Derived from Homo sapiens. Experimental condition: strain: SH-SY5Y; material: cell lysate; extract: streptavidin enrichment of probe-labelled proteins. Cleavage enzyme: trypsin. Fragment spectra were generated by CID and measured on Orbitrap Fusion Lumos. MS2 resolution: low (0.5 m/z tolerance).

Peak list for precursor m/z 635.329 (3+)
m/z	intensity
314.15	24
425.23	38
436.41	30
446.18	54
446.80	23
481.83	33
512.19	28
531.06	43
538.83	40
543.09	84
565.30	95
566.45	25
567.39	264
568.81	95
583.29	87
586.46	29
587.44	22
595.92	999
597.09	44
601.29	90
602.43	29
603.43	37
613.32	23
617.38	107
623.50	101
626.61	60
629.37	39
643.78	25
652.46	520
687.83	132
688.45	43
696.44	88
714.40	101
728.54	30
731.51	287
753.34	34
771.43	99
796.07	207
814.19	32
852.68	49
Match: EAIESAIGGNAYQHSK[+229.1629] (confidence 99%)
Chemical formula: C79[13C]4H131N22[15N]O28; Monoisotopic mass: 1902.9638 Da; Matched intensity: 76%; Bonds covered: 8 of 15; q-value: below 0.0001; Protein's organism: Homo sapiens; Stretches of unproven order: E1-A2, G9-Y12, Q13-K16
Interpreted peaks: {"b3": 314.15, "b4-H2O": 425.23, "b5-H2O": 512.19, "y8^2": 567.39, "y14^3": 568.81, "b6-H2O or y3-NH3": 583.29, "y9^2": 595.92, "b6": 601.29, "b6 13C": 602.43, "y10^2": 652.46, "y11^2": 687.83, "b7-H2O": 696.44, "b7": 714.40, "y4": 728.54, "y12^2": 731.51, "b8": 771.43, "y13^2": 796.07, "y14^2": 852.68}